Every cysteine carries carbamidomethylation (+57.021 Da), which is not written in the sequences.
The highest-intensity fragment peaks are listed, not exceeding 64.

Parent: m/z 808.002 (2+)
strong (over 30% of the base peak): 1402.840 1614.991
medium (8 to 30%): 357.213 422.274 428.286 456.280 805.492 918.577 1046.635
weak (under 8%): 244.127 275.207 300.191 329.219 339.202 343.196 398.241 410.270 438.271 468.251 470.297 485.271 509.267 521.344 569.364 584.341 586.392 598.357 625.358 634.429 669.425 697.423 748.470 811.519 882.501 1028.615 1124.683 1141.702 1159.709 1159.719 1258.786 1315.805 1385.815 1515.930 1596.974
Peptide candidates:
* VISGVLQLGNIVFKK	high
Chemical formula: C76H131N19O19
Calculated mass: 1613.9869 Da
Explained intensity: 87%
Bond coverage: 13 of 14
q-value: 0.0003
From protein: Myosin-9 (MYH9, P35579)
Position in protein: 342-356
Protein's organism: Homo sapiens
Measured neutral mass: 1613.989 Da
Labelled peaks:
* 275.207 = y2
* 422.274 = y3
* 521.344 = y4
* 634.429 = y5
* 748.470 = y6
* 805.492 = y7
* 918.577 = y8
* 1046.635 = y9
* 1159.719 = y10
* 1258.786 = y11
* 1315.805 = y12
* 1402.840 = y13
* 1515.930 = y14
* 300.191 = b3
* 357.213 = b4
* 456.280 = b5
* 569.364 = b6
* 697.423 = b7
* 1385.815 = y13-NH3
* 339.202 = b4-H2O
* 438.271 = b5-H2O
* 329.219 = a4
* 428.286 = a5
* 669.425 = a7
* 1614.991 = precursor
* 244.127 = SGV internal
* 398.241 = GVLQ internal

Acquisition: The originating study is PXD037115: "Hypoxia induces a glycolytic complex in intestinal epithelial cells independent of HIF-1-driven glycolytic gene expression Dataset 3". In terms of species, the sample is from Homo sapiens. Sample details: strain: Caco-2; material: cells. Proteins were subjected to digestion with trypsin. Instrument used: Q Exactive. Fragment peaks have been charge-reduced to 1+ wherever their charge could be determined.